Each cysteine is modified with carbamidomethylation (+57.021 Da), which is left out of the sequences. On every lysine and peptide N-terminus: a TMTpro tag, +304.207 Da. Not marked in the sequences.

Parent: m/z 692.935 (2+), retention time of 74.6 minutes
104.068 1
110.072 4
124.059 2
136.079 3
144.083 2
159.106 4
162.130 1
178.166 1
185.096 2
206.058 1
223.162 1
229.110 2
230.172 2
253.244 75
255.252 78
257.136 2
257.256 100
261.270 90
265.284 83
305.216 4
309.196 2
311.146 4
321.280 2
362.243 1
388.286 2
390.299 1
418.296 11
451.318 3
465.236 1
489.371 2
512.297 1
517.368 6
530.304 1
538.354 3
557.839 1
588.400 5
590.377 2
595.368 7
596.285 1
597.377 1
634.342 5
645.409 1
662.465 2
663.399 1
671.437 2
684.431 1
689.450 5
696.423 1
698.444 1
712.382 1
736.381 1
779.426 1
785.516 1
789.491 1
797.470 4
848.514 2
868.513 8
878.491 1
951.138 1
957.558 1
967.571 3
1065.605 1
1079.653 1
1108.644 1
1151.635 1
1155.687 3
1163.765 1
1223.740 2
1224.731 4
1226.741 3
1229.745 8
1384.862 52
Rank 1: LVATTGSK [0.90]
PTMs: only the fixed ones
Matched intensity: 18%
Cleavages seen: 7 of 7
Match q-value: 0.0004
Stretches of unproven order: none
Assignments: 305.216 [cleaved tag], 390.299 [a1], 418.296 [b1], 451.318 [y1], 489.371 [a2], 517.368 [b2], 538.354 [y2], 588.400 [b3], 595.368 [y3], 671.437 [b4-H2O], 684.431 [p-NH3^2], 689.450 [b4], 696.423 [y4], 797.470 [y5], 868.513 [y6], 967.571 [y7], 1384.862 [p]

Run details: The sample was sourced from Cricetulus griseus. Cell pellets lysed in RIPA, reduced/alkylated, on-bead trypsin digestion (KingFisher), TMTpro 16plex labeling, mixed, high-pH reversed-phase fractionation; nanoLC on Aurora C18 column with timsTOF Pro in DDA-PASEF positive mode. Sample conditions: run type: fraction series; strain: CHO-K1 GS; material: cells; extract: tryptic peptides, high pH reversed-phase fraction; fraction: fraction 4. The peptides result from digestion with trypsin. MS instrument: timsTOF Pro.